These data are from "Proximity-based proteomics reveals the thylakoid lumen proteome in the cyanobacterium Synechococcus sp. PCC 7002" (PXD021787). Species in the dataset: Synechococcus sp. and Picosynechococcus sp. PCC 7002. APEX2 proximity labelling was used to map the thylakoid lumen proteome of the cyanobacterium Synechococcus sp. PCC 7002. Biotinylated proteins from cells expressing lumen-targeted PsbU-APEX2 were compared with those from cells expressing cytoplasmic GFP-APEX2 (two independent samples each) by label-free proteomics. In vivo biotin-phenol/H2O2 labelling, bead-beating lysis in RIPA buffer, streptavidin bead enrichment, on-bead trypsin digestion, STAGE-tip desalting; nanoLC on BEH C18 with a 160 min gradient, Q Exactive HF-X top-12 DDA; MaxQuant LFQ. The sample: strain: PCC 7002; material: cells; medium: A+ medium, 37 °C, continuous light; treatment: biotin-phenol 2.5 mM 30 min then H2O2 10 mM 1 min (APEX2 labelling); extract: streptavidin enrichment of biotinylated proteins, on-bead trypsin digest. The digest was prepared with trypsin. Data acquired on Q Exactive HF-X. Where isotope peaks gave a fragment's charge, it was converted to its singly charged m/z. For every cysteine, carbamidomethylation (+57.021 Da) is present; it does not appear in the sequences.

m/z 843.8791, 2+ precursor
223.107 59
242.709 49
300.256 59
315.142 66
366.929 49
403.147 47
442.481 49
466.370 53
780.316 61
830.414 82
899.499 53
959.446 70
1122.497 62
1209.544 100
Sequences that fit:
1) GAWYSYEGDNIAQGR [probable, 90%]
Modified residues: none
Calculated monoisotopic mass: 1685.7434 Da
Precursor mass error: +0.1 ppm
Matched intensity: 44%
From protein: Protein RecA (recA, P14582)
Observed mass: 1685.744 Da
Residues the ladder does not order: G1-W3, G8-R15
Annotated peaks:
223.107 59 unassigned
242.709 49 unassigned
300.256 59 unassigned
315.142 66 b3
366.929 49 unassigned
403.147 47 unassigned
442.481 49 unassigned
466.370 53 unassigned
780.316 61 unassigned
830.414 82 y8
899.499 53 unassigned
959.446 70 y9
1122.497 62 y10
1209.544 100 y11